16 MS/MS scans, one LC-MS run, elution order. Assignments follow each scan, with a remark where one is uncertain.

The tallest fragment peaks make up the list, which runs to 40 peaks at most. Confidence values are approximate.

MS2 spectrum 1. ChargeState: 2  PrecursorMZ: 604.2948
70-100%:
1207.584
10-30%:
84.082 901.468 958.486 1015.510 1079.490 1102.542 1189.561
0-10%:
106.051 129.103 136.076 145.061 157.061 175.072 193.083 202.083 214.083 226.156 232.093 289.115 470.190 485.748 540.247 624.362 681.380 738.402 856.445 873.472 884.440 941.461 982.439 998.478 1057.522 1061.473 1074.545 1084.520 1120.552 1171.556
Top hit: KPRNQGGYGGSS
Conf.: 99%
Calculated mass: 1206.5741 Da; Intensity explained: 82%
Peak labels: 84.082 = imm K-NH3; 106.051 = y1; 136.076 = imm Y; 145.061 = internal GS; 175.072 = y2-H2O; 193.083 = y2; 202.083 = internal GGS; 226.156 = b2; 232.093 = y3-H2O; 289.115 = y4-H2O; 470.190 = y5; 540.247 = y11²⁺; 624.362 = b5; 681.380 = b6; 738.402 = b7; 873.472 = a8; 884.440 = b8-NH3; 901.468 = b8; 941.461 = b9-NH3; 958.486 = b9; 982.439 = y10; 998.478 = b10-NH3; 1015.510 = b10; 1061.473 = y11-H2O; 1074.545 = a11; 1079.490 = y11; 1102.542 = b11; 1207.584 = parent

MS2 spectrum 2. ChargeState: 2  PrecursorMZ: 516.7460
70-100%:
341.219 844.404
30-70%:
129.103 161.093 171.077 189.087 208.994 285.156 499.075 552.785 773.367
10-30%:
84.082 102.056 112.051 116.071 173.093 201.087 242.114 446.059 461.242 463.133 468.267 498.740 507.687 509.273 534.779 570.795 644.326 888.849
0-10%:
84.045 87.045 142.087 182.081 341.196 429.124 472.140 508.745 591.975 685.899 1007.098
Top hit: STAEESSPPK
Conf.: 90%
Calculated mass: 1031.4771 Da; Intensity explained: 55%
Peak labels: 84.045 = imm E-H2O; 84.082 = imm K-NH3; 102.056 = imm E; 129.103 = y1-H2O; 161.093 = a2; 171.077 = b2-H2O; 173.093 = internal TA; 189.087 = b2; 201.087 = internal AE; 242.114 = b3-H2O; 341.219 = y3; 644.326 = y6; 773.367 = y7; 844.404 = y8

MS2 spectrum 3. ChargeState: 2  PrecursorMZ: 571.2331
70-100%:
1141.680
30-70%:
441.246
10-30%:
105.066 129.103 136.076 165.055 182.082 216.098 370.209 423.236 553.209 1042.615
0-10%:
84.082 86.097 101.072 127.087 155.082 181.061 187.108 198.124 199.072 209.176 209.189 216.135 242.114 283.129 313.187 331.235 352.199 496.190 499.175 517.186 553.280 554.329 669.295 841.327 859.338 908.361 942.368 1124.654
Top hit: SQQSHTSCTY
Conf.: 90%
Calculated mass: 1140.4506 Da; Intensity explained: 22%
Peak labels: 101.072 = imm Q; 136.076 = imm Y; 182.082 = y1; 199.072 = b2-NH3; 216.098 = b2; 283.129 = y2; 669.295 = b6; 841.327 = b8-H2O; 859.338 = b8; 908.361 = y8-H2O; 942.368 = b9-H2O

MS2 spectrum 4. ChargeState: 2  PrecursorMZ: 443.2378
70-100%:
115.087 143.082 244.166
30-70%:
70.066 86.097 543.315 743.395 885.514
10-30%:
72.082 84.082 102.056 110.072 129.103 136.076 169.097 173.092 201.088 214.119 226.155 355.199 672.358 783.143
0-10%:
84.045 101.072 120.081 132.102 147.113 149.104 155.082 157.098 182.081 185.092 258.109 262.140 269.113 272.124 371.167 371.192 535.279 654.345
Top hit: AAAEGLEPK
Conf.: 99%
Calculated mass: 884.4603 Da; Intensity explained: 78%
Peak labels: 70.066 = imm P; 84.045 = imm E-H2O; 84.082 = imm K-NH3; 86.097 = imm L/I; 102.056 = imm E; 115.087 = a2; 129.103 = y1-H2O; 143.082 = b2; 147.113 = y1; 173.092 = internal AE-CO; 201.088 = internal AE; 214.119 = b3; 226.155 = y2-H2O; 244.166 = y2; 258.109 = internal AEG; 272.124 = internal AAE; 355.199 = y3-H2O; 371.192 = internal AEGL; 543.315 = y5; 654.345 = y6-H2O; 672.358 = y6; 743.395 = y7

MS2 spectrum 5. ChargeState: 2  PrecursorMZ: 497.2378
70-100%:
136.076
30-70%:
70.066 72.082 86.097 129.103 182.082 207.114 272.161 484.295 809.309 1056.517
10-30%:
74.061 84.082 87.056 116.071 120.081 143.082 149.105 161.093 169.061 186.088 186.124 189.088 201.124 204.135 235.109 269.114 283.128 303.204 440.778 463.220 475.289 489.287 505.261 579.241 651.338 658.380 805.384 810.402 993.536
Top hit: STNWSDVGK
Conf.: 90%
Calculated mass: 992.4563 Da; Intensity explained: 25%
Peak labels: 72.082 = imm V; 74.061 = imm T; 84.082 = imm K-NH3; 87.056 = imm N; 129.103 = y1-H2O; 161.093 = a2; 186.124 = y2-H2O; 189.088 = b2; 204.135 = y2; 303.204 = y3; 505.261 = y5; 805.384 = y7

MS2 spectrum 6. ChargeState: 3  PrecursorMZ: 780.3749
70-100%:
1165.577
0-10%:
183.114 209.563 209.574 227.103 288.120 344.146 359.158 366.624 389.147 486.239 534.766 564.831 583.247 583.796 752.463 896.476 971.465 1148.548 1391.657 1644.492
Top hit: ISEAAAQYNPEPPPPRTHYSN
Conf.: 60%
Peak labels: 183.114 = b2-H2O; 227.103 = internal PE; 288.120 = internal SEA; 359.158 = internal SEAA; 486.239 = y8²⁺; 534.766 = y9²⁺; 971.465 = y8; 1148.548 = y10-NH3; 1165.577 = y10

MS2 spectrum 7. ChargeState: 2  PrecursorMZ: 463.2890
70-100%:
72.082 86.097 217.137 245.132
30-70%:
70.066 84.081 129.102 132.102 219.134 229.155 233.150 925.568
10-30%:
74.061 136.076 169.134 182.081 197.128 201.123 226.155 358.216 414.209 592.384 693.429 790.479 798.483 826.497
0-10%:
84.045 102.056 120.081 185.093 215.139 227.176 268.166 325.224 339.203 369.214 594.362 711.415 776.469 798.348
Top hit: VPKPVATTL
Conf.: 99%
Calculated mass: 924.5644 Da; Intensity explained: 51%
Peak labels: 70.066 = imm P; 72.082 = imm V; 74.061 = imm T; 84.081 = imm K-NH3; 86.097 = imm L/I; 132.102 = y1; 169.134 = a2; 197.128 = b2; 215.139 = y2-H2O; 233.150 = y2; 268.166 = internal PVA; 325.224 = b3; 369.214 = internal PVAT; 592.384 = b6; 594.362 = internal PKPVAT; 693.429 = b7; 776.469 = b8-H2O; 826.497 = y8; 925.568 = parent

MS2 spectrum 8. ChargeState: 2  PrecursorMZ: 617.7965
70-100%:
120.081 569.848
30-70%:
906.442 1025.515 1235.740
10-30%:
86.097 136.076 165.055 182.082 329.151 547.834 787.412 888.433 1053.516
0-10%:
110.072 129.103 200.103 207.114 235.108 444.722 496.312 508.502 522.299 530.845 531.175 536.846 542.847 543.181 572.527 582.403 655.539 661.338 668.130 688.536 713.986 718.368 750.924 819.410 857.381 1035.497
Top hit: AQQRYATSFY
Conf.: 99%
Calculated mass: 1233.5778 Da; Intensity explained: 49%
Peak labels: 120.081 = imm F; 136.076 = imm Y; 182.082 = y1; 200.103 = b2; 207.114 = internal YA-CO; 235.108 = internal YA; 329.151 = y2; 444.722 = b8-H2O²⁺; 718.368 = b6; 819.410 = b7; 888.433 = b8-H2O; 906.442 = b8; 1025.515 = a9; 1035.497 = y8; 1053.516 = b9

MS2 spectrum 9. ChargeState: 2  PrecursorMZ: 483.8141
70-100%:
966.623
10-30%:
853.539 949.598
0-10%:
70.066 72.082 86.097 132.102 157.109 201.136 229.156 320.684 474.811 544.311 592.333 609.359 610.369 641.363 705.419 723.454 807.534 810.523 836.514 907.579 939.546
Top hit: RPAGARLLL
Conf.: 40%
Could also be: RAPARGLLL 40%; RRAPQLLL 5%
The evidence is split between these peptides.
Peak labels, taking the likeliest candidate: 70.066 = imm P; 86.097 = imm L/I; 132.102 = y1; 474.811 = parent-H2O²⁺; 592.333 = b6-NH3; 609.359 = b6; 705.419 = b7-NH3; 810.523 = y8; 966.623 = parent

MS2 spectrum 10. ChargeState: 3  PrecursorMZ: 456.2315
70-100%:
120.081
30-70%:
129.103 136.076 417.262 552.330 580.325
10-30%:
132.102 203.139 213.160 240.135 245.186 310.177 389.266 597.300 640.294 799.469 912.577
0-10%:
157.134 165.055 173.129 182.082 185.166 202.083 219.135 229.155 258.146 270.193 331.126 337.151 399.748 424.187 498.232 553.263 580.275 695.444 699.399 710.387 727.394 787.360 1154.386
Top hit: RLFYFSNEKY
Conf.: 99%
Calculated mass: 1365.6717 Da; Intensity explained: 66%
Peak labels: 120.081 = imm F; 136.076 = imm Y; 182.082 = y1; 202.083 = internal SN; 240.135 = internal EK-H2O; 258.146 = internal EK; 270.193 = b2; 310.177 = y2; 331.126 = internal SNE; 389.266 = a3; 417.262 = b3; 552.330 = a4; 553.263 = y4; 580.325 = b4; 640.294 = y5; 699.399 = a5; 727.394 = b5; 787.360 = y6

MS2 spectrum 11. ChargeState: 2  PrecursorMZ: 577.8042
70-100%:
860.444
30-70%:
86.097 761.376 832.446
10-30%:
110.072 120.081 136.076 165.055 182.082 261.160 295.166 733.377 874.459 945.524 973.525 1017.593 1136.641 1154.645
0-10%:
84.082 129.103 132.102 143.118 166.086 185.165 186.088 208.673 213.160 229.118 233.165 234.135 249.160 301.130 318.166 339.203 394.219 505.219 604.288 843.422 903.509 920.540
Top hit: KQHYGFVLY
Conf.: 99%
Calculated mass: 1153.5920 Da; Intensity explained: 70%
Peak labels: 84.082 = imm K-NH3; 86.097 = imm L/I; 110.072 = imm H; 120.081 = imm F; 136.076 = imm Y; 182.082 = y1; 185.165 = internal VL-CO; 213.160 = internal VL; 295.166 = y2; 301.130 = internal HY; 394.219 = b3; 505.219 = internal HYGF; 733.377 = a6; 761.376 = b6; 832.446 = a7; 843.422 = b7-NH3; 860.444 = b7; 973.525 = b8

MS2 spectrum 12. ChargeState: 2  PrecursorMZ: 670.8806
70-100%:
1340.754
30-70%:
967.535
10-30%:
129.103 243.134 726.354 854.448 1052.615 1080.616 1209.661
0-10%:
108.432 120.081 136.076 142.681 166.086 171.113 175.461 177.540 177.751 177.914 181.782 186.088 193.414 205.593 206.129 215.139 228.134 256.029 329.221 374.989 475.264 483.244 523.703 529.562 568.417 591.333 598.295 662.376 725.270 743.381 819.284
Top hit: SPRGEAQKLLEL
Conf.: 99%
Calculated mass: 1339.7460 Da; Intensity explained: 68%
Peak labels: 243.134 = y2-H2O; 475.264 = b9-H2O²⁺; 598.295 = b6; 726.354 = b7; 854.448 = b8; 967.535 = b9; 1080.616 = b10; 1209.661 = b11; 1340.754 = parent

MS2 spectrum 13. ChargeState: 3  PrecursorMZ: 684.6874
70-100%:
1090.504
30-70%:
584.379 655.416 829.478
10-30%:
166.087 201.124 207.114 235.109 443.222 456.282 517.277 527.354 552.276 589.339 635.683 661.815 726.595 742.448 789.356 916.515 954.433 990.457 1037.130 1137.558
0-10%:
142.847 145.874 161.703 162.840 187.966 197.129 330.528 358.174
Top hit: LGGTMGSNALSFSSSAGPGLLK
Conf.: 90%
Calculated mass: 2051.0357 Da; Intensity explained: 35%
Peak labels: 527.354 = y5; 584.379 = y6; 655.416 = y7; 742.448 = y8; 789.356 = b9; 829.478 = y9; 916.515 = y10

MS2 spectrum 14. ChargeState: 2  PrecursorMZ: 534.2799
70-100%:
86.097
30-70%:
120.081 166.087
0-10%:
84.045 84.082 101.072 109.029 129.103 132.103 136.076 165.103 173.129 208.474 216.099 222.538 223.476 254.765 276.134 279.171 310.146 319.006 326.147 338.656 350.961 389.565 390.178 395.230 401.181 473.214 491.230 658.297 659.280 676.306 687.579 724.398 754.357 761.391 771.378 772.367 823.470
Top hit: FQNTQGLIF
Conf.: 99%
Calculated mass: 1066.5447 Da; Intensity explained: 83%
Peak labels: 84.045 = imm Q-NH3; 86.097 = imm L/I; 101.072 = imm Q; 120.081 = imm F; 166.087 = y1; 216.099 = internal NT; 276.134 = b2; 279.171 = y2; 390.178 = b3; 401.181 = internal NTQG; 473.214 = b4-H2O; 491.230 = b4; 658.297 = b6-H2O; 659.280 = b6-NH3; 676.306 = b6; 771.378 = b7-H2O; 772.367 = b7-NH3

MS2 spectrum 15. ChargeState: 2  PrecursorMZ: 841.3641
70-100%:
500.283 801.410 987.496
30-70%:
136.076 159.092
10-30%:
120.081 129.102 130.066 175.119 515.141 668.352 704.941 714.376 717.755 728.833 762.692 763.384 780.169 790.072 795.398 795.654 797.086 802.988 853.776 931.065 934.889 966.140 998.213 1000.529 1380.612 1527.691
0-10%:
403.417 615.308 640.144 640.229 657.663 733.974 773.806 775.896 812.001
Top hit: WDDDYWSVDPLDR
Conf.: 99%
Calculated mass: 1680.7056 Da; Intensity explained: 54%
Peak labels: 136.076 = imm Y; 159.092 = imm W; 175.119 = y1; 500.283 = y4; 615.308 = y5; 714.376 = y6; 801.410 = y7; 987.496 = y8; 1380.612 = y11

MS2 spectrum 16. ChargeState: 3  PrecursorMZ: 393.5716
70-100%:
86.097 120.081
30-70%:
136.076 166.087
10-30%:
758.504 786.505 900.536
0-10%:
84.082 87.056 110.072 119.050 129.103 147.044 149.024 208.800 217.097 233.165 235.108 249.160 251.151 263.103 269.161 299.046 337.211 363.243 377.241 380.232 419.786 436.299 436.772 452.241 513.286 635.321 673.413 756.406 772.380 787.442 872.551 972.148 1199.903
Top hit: KQRLFIINF
Conf.: 85%
Calculated mass: 1177.6972 Da; Intensity explained: 60%
Peak labels: 84.082 = imm K-NH3; 86.097 = imm L/I; 87.056 = imm N; 120.081 = imm F; 166.087 = y1; 263.103 = y2-NH3; 337.211 = b5²⁺; 673.413 = b5; 758.504 = a6; 786.505 = b6

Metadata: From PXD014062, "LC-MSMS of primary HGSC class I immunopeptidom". Sample organism: Homo sapiens. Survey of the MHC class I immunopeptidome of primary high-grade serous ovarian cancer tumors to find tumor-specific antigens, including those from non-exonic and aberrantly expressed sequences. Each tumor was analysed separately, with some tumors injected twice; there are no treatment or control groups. Experimental condition: material: ovarian tumor tissue; clinical group: high-grade serous ovarian carcinoma; extract: MHC class I immunoprecipitated peptides (W6/32). Digestion: none; peptides measured without protease treatment. Instrument for these spectra: Q Exactive HF.